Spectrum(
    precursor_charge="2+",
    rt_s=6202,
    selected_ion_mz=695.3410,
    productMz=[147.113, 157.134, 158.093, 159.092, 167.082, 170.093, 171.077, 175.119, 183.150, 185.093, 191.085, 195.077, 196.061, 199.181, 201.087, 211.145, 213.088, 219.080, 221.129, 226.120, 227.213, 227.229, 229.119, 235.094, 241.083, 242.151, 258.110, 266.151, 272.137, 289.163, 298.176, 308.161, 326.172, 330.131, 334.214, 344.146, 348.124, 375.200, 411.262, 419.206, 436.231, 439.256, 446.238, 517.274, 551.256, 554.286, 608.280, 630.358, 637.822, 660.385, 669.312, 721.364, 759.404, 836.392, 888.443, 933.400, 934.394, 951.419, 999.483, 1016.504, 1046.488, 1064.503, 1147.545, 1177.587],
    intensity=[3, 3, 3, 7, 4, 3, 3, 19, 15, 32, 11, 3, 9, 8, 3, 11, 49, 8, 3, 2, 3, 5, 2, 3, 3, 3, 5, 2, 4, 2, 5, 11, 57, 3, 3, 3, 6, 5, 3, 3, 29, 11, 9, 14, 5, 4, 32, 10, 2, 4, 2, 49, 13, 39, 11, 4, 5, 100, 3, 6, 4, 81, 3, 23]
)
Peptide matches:
* DPLLDDLGDFNR - very high, 99%
PTMs: none
Calculated mass: 1388.6572 Da
Mass error: +7.4 ppm
Matched intensity: 77%
Bonds covered: 11 of 11
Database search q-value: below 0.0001
Annotation: 951.419 [y8]; 1064.503 [y9]; 326.172 [b3]; 721.364 [y6]; 213.088 [b2]; 836.392 [y7]; 608.280 [y5]; 185.093 [a2]; 436.231 [y3]; 1177.587 [y10]; 175.119 [y1]; 183.150 [internal PL-CO]; 211.145 [internal PL]; 439.256 [b4]; 308.161 [b3-H2O]; 934.394 [y8-NH3]; 298.176 [a3]; 551.256 [y4]; 272.137 [y2-NH3]; 554.286 [b5]; 1046.488 [y9-H2O]; 933.400 [y8-H2O]; 344.146 [internal LDD]; 195.077 [b2-H2O]; 158.093 [y1-NH3]; 419.206 [y3-NH3]; 411.262 [a4]; 637.822 [y11^2]; 229.119 [internal LD]; 289.163 [y2]; 669.312 [b6]
Probably co-isolated: SM(+15.99)EAEMIQMQEELAAAER (3+, m/z 694.98): 375.200 [y3]; 446.238 [y4]; 517.274 [y5]; 630.358 [y6]; 759.404 [y7]; 888.443 [y8]; 1016.504 [y9]; 1147.545 [y10]

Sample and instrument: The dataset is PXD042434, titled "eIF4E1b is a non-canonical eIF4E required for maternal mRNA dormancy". Sampled organism(s): Danio rerio. The digestion used trypsin. Tandem mass spectra were obtained by HCD.